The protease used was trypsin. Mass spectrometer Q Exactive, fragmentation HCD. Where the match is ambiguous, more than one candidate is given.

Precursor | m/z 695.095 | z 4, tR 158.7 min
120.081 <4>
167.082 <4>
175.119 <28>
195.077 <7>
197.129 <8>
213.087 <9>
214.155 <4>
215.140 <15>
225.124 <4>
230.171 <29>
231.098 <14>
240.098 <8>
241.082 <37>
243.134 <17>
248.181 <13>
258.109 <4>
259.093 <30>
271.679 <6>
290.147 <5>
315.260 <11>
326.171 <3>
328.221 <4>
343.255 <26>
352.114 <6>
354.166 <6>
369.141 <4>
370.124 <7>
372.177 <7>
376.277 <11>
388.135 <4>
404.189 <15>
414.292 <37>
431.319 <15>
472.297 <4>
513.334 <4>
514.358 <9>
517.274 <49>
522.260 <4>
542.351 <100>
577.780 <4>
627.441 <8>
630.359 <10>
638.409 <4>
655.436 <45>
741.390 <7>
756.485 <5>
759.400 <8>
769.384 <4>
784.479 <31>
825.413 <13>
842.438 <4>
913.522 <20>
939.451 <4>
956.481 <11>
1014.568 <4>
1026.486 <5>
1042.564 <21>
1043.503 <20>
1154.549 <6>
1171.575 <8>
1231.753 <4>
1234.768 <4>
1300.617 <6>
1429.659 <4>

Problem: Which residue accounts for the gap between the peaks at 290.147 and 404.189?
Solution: The peaks are 114.042 apart, matching asparagine (N) with residue mass 114.043.

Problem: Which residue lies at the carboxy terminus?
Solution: The residue is arginine (R).

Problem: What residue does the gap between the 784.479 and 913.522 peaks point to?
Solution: Difference 129.043, in line with glutamate (E) (residue mass 129.043).

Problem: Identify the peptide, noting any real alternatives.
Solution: (tmt)-IAQLEEELEEEQSNM(ox)ELLNDR
Estimated confidence: probable

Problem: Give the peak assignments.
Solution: y1+ 175.119, y2+ 290.147, y3+ 404.189, y4+ 517.274, y5+ 630.359, y6+ 759.400, b1+ 343.255, b2+ 414.292, b3+ 542.351, b4+ 655.436, b5+ 784.479, b6+ 913.522, b7+ 1042.564, y6-H2O+ 741.390, y7-CH4SO+ 842.438, y8-CH4SO+ 956.481, y10-CH4SO+ 1171.575, y11-CH4SO+ 1300.617, y12-CH4SO+ 1429.659, b4-NH3+ 638.409, a1+ 315.260, a3+ 514.358, a4+ 627.441, a5+ 756.485, a7+ 1014.568, int. LE-CO 215.140, int. LE-H2O 225.124, int. EE-CO 231.098, int. EQ-H2O 240.098, int. EE-H2O 241.082, int. LE 243.134, int. EQ 258.109, int. EE 259.093, int. LEE-H2O 354.166, int. EEE-H2O 370.124, int. LEE 372.177, int. EEE 388.135, whole tag 230.171

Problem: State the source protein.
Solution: Myosin-10 (MYH10, P35580), residues 1738 to 1758.

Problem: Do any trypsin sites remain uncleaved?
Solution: None.

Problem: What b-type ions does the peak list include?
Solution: b1, b2, b3, b4, b5, b6 and b7.